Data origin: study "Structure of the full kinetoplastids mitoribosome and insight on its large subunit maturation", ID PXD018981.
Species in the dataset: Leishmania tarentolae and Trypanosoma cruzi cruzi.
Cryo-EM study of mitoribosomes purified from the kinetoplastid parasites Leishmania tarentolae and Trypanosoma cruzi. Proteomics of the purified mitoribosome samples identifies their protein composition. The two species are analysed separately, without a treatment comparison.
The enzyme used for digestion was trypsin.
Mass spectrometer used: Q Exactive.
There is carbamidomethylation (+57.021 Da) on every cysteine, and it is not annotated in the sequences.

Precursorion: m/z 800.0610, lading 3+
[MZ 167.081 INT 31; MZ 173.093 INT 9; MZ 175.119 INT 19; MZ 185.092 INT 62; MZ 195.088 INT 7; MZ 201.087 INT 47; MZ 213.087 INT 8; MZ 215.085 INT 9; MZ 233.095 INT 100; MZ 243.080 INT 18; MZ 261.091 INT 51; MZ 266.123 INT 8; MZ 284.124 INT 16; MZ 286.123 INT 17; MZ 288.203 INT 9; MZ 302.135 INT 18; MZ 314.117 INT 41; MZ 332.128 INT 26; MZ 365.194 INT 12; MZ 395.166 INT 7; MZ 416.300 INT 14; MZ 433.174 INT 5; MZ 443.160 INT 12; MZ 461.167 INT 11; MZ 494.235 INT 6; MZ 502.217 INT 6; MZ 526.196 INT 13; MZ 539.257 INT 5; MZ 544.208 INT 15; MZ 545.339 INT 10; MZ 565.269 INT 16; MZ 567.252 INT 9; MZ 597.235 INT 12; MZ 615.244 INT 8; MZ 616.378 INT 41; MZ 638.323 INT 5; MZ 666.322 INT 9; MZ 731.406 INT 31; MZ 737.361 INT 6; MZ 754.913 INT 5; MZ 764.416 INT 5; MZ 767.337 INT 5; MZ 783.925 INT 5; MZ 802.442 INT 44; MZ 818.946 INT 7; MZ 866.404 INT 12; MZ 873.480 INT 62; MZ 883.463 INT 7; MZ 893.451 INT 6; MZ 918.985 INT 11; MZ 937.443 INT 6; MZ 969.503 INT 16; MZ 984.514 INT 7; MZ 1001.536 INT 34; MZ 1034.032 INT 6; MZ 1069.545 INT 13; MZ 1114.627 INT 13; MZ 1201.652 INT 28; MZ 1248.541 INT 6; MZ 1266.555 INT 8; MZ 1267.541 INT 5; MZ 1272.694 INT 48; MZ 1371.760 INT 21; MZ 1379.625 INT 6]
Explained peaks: 175.119 -> y1 +R, 288.203 -> y2 +L, 416.300 -> y3 +K, 545.339 -> y4 +E, 616.378 -> y5 +A, 731.406 -> y6 +D, 802.442 -> y7 +A, 873.480 -> y8 +A, 1001.536 -> y9 +Q, 1114.627 -> y10 +L, 1201.652 -> y11 +S, 1272.694 -> y12 +A, 1371.760 -> y13 +V, 754.913 -> y14++ +H, 818.946 -> y16++ +AG, 883.463 -> y17++ +E, 918.985 -> y18++ +A, 969.503 -> y19++ +T, 1034.032 -> y20++ +E, 1069.545 -> y21++ +A, 261.091 -> b2 +EM, 332.128 -> b3 +A, 461.167 -> b4 +E, 984.514 -> y9-NH3, 243.080 -> b2-H2O, 314.117 -> b3-H2O, 443.160 -> b4-H2O, 544.208 -> b5-H2O, 615.244 -> b6-H2O, 1266.555 -> b13-H2O, 1379.625 -> b14-H2O, 233.095 -> a2, 433.174 -> a4, 173.093 -> internal TA, 195.088 -> internal GH, 201.087 -> internal AE, 266.123 -> internal AGH, 284.124 -> internal AET-H2O, 302.135 -> internal AET, 365.194 -> internal AGHV, 395.166 -> internal EAGH
Best candidate: EMAETAEAGHVASLQAADAEKLR
Confidence in the match: 99%
Alternative assignments: none found
Matched intensity: 77%
Protein: Uncharacterized protein (LtaPh_2209500, A0A640KGX4)
Protein's organism: Leishmania tarentolae
Neutral mass: 2397.161 Da
Residues the ladder does not order: E1-M2, A8-G9